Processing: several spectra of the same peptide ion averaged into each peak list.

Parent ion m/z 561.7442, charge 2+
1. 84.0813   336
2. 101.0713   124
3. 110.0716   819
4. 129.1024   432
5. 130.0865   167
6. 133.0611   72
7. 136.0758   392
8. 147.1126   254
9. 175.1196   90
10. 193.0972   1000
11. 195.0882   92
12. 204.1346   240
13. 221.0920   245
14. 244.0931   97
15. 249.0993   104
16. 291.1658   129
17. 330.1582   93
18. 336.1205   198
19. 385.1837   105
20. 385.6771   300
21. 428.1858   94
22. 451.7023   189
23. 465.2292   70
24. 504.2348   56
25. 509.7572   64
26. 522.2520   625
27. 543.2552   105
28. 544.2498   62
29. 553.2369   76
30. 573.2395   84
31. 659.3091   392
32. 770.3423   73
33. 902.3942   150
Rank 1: GYDQHGSSSGK
Estimated confidence: near certain, 99%
Chemical formula: C45H67N15O19 | Backbone bonds with an ion: 8 of 10 | Taxon: Homo sapiens | Stretches of unproven order: G1-Y2
Marked peaks: Imm-K-NH3 at 84.0813 | Imm-Q at 101.0713 | Imm-H at 110.0716 | y1-H2O at 129.1024 | y1-NH3 at 130.0865 | Imm-Y at 136.0758 | y1 at 147.1126 | a2 at 193.0972 | int(HG) at 195.0882 | y2 at 204.1346 | b2 at 221.0920 | int(DQ) at 244.0931 | y3 at 291.1658 | y7^2+ at 330.1582 | b3 at 336.1205 | y8-H2O^2+ at 385.1837 | y8-NH3^2+ at 385.6771 | y9^2+ at 451.7023 | y5 at 465.2292 | y6 at 522.2520 | y7 at 659.3091 | y8-NH3 at 770.3423 | y9 at 902.3942

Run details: This sample is of Homo sapiens origin. Fragmentation type: HCD.